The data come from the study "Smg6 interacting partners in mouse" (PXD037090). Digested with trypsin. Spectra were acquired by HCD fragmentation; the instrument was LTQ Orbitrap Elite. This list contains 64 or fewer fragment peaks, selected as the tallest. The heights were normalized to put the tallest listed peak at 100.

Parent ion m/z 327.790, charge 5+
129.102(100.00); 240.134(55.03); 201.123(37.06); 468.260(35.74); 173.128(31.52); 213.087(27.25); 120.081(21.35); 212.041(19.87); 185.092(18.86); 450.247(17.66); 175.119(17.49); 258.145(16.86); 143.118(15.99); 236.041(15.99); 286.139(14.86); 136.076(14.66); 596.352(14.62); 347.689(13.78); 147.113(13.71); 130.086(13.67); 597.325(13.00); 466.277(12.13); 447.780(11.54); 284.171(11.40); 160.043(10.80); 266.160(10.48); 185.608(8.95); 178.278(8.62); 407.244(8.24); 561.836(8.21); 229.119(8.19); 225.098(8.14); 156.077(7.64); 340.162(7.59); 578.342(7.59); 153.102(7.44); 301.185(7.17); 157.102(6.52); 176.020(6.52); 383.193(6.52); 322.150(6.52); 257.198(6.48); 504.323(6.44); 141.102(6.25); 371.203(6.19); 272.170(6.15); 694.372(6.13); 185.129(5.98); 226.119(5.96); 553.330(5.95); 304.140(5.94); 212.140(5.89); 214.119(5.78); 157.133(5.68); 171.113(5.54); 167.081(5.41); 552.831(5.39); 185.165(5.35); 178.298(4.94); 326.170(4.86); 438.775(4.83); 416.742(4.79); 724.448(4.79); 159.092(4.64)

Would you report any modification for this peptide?
No, none.

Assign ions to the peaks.
147.113 y1
284.171 y2
371.203 y3
468.260 y4
596.352 y5
724.448 y6
447.780 y8 2+
504.323 y9 2+
561.836 y10 2+
407.244 y11 3+
258.145 b3
129.102 y1-H2O
130.086 y1-NH3
266.160 y2-H2O
450.247 y4-H2O
226.119 y4-NH3 2+
578.342 y5-H2O
438.775 y8-H2O 2+
552.831 y10-H2O 2+
240.134 b3-H2O
286.139 internal DLG
304.140 internal PSH-H2O
322.150 internal PSH
326.170 internal PDL
383.193 internal PDLG
553.330 y10-H2O 2+ iso1

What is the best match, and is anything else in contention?
GSLASPDLGLKKPSHK, firm, 99%

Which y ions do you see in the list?
y1, y2, y3, y4, y5, y6, y8, y9, y10 and y11.